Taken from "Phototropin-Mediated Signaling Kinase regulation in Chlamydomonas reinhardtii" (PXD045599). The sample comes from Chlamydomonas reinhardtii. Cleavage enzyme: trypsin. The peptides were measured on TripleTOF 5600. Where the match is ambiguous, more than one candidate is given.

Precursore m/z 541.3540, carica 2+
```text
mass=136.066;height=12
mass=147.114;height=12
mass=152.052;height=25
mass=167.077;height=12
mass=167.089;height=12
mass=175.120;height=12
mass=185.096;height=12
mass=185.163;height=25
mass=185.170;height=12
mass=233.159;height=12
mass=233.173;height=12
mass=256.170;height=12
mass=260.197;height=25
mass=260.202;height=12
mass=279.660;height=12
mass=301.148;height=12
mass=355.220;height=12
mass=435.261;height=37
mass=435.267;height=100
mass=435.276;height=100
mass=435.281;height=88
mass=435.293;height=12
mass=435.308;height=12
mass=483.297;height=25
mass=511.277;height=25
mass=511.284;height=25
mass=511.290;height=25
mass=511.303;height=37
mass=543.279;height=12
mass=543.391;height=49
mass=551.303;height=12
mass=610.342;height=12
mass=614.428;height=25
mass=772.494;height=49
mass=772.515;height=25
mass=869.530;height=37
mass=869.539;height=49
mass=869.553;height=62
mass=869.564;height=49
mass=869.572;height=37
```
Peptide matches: {"VIPSAAALVIK": 0.99}
Modified residues: none; Chemical formula: C51H92N12O13; Calculated monoisotopic mass: 1080.6907 Da; Precursor error: +2.6 ppm; Intensity explained: 34%; Bond coverage: 6 of 10; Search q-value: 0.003; Neutral mass: 1080.693 Da
Peak identities: 147.114 = y1+ +K; 260.197 = y2+ +I; 543.391 = y5+ +ALV; 614.428 = y6+ +A; 772.494 = y8+ +SA; 869.539 = y9+ +P; 435.276 = y9++; 483.297 = y10-NH3++; 185.163 = a2+; 301.148 = int. SAAA; 511.290 = int. PSAAAL